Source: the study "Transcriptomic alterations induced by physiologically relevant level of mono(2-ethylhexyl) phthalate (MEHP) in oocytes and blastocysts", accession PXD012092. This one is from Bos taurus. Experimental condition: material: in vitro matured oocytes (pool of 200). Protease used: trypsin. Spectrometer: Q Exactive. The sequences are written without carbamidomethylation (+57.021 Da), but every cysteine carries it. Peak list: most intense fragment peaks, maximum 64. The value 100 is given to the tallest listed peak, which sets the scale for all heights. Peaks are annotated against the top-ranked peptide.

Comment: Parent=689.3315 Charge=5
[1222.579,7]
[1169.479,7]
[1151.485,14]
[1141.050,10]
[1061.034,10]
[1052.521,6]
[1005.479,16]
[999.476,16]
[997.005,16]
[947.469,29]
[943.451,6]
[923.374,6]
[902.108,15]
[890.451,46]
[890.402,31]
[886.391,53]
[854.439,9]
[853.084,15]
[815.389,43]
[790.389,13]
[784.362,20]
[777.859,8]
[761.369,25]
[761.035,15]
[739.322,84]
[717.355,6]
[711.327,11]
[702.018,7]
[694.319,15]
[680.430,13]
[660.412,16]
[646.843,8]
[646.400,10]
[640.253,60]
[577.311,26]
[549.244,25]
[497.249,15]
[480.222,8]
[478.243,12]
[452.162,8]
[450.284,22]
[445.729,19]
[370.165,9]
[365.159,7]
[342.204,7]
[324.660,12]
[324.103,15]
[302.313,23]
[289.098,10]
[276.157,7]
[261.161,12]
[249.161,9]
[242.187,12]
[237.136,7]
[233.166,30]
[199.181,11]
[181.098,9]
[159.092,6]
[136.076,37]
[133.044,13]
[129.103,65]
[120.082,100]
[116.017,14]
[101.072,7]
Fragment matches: 450.284 [y3], 890.451 [y7], 445.729 [y7^2], 1005.479 [y8], 790.389 [y12^2], 854.439 [y13^2], 947.469 [y15^2], 997.005 [y16^2], 1061.034 [y17^2], 1141.050 [y18^2], 761.035 [y18^3], 1222.579 [y19^2], 815.389 [y19^3], 853.084 [y20^3], 902.108 [y21^3], 237.136 [b2], 480.222 [b5], 640.253 [b6], 739.322 [b7], 370.165 [b7^2], 886.391 [b8], 999.476 [b9], 129.103 [y1-H2O], 1052.521 [y17-NH3^2], 711.327 [a7], 233.166 [int(FI-CO)], 261.161 [int(FI)], 289.098 [int(CQ)], 324.103 [int(YC)], 452.162 [int(YCQ)], 478.243 [int(YWK)], 101.072 [imm(Q)], 120.082 [imm(F)], 133.044 [imm(C(cam))], 136.076 [imm(Y)], 159.092 [imm(W)], 761.369 [y18^3+i]
Possible identities:
1) HVGEGCVFIYCQVGEKPYWKDPNNDFRK (99%)
Modified residues: only the fixed ones; Molecular formula: C155H224N42O44S2; Monoisotopic mass: 3441.6023 Da; Precursor error: +5.5 ppm; Matched intensity: 72%; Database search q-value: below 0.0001; Observed mass: 3441.621 Da; Order taken from the database: H1-V2, G3-G5, G14-E15, P17-K20, P22-D25, F26-K28